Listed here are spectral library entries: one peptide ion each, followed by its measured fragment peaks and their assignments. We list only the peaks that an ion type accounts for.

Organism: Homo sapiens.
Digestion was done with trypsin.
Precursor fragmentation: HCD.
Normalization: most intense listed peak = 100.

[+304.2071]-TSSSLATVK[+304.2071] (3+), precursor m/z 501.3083
145.097;4 int. AT-CO
155.081;3 int. AT-H2O
157.133;1 int. LA-CO
173.092;6 int. AT
173.128;23 int. SL-CO
183.113;5 int. SL-H2O
185.128;1 int. LA
201.123;4 int. SL
275.698;2 y2++
305.215;6 cleaved tag
352.736;4 y4-H2O++
378.268;1 a1
406.263;9 b1
434.294;1 y1-NH3
451.321;100 y1
475.285;4 b2-H2O
493.295;10 b2
550.389;33 y2
552.333;3 a3
562.316;14 b3-H2O
580.327;19 b3
633.426;2 y3-H2O
639.364;13 a4
649.348;57 b4-H2O
651.436;22 y3
667.358;92 b4
704.463;9 y4-H2O
722.473;9 y4
752.453;9 a5
762.432;7 b5-H2O
780.442;28 b5
823.485;1 a6
851.479;11 b6
934.516;11 b7-H2O
952.528;2 b7
Estimated confidence: 99%

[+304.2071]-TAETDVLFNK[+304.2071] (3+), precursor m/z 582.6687
120.081;42 imm. F
199.071;2 int. TD-H2O
201.087;1 int. AE
217.081;7 int. TD
262.118;2 int. FN
305.215;9 cleaved tag
406.263;8 b1
449.305;1 a2
451.321;24 y1
459.290;1 b2-H2O
477.300;17 b2
547.350;1 y2-H2O
548.336;7 y2-NH3
565.363;35 y2
578.344;2 a3
606.341;20 b3
689.378;4 b4-H2O
695.404;3 y3-NH3
707.390;6 b4
712.431;25 y3
804.406;4 b5-H2O
822.415;100 b5
825.515;4 y4
893.489;4 a6
903.470;1 b6-H2O
921.484;27 b6
1034.567;5 b7
Estimated confidence: 99%